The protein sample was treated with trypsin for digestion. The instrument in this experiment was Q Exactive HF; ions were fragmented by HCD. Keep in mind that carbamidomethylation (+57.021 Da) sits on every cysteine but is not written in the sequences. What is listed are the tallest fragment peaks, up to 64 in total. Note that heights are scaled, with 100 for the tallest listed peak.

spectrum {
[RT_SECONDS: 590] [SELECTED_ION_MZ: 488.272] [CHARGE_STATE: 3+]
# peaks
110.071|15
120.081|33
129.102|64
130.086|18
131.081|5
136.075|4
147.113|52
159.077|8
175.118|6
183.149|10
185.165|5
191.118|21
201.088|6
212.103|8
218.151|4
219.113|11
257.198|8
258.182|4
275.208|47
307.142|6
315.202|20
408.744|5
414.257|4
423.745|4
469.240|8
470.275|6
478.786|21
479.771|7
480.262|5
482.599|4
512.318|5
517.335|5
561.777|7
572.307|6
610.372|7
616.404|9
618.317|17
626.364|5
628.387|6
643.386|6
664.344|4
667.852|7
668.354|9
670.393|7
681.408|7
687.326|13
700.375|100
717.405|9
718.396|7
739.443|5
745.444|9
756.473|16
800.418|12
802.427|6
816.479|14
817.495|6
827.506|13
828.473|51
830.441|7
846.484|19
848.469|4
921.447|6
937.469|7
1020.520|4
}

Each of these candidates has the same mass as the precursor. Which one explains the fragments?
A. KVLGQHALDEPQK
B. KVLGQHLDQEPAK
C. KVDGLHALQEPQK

B, i.e. KVLGQHLDQEPAK. Matched b and y ions stand at 7 for A, 11 for B and 3 for C.

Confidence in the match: 0.99
Annotation: 110.071 (immonium H), 129.102 (y1-18), 130.086 (y1-17), 147.113 (y1), 218.151 (y2), 315.202 (y3), 469.240 (y8^2+), 482.599 (precursor-17^3+), 561.777 (y10^2+), 572.307 (y5), 618.317 (y11^2+), 667.852 (y12^2+), 668.354 (y12^2+ isotope), 687.326 (y6), 800.418 (y7), 937.469 (y8)